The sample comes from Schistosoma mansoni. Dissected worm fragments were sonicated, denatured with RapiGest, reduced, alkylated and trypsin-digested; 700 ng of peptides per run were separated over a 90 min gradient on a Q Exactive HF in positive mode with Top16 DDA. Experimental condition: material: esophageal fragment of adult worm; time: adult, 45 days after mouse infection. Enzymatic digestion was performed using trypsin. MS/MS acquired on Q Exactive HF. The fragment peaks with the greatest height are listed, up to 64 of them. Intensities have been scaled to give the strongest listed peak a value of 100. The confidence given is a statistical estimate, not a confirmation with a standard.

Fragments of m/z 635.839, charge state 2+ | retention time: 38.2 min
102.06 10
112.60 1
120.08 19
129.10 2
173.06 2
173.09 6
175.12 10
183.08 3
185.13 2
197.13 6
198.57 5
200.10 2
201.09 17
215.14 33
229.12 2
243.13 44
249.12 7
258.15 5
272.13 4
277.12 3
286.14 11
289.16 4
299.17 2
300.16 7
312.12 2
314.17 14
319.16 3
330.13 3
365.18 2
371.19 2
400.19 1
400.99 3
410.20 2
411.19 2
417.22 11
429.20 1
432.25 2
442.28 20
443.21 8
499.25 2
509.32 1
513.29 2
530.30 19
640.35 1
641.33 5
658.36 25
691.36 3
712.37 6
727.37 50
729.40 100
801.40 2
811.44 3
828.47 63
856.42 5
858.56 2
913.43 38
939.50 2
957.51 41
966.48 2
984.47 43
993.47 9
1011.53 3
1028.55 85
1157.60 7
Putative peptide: LEAEVAQLQNR
Probability correct: 0.99
Runners-up: none in contention
Modifications: none
Molecular formula: C53H91N17O19
Cleavages seen: 10 of 10
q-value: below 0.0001
Observed mass: 1269.663 Da
Peak labels:
  102.06 immonium E
  173.09 int(EA-CO)
  175.12 y1
  183.08 int(EA-H2O)
  200.10 int(AQ)
  201.09 int(EA)
  215.14 a2
  229.12 int(EV)
  243.13 b2
  272.13 y2-NH3
  289.16 y2
  299.17 int(VAQ)
  300.16 int(AEV)
  312.12 int(EAE-H2O)
  314.17 b3
  330.13 int(EAE)
  371.19 int(AEVA)
  400.19 y3-NH3
  417.22 y3
  429.20 int(EAEV)
  443.21 b4
  530.30 y4
  641.33 y5-NH3
  658.36 y5
  712.37 y6-NH3
  729.40 y6
  811.44 y7-NH3
  828.47 y7
  939.50 y8-H2O
  957.51 y8
  1011.53 y9-NH3
  1028.55 y9
  1157.60 y10
Apparently also in the isolation window: FEGNMGTTLGDK [z=2] - b2 277.12, y3 319.16, y4 432.25, y7 691.36, y10 993.47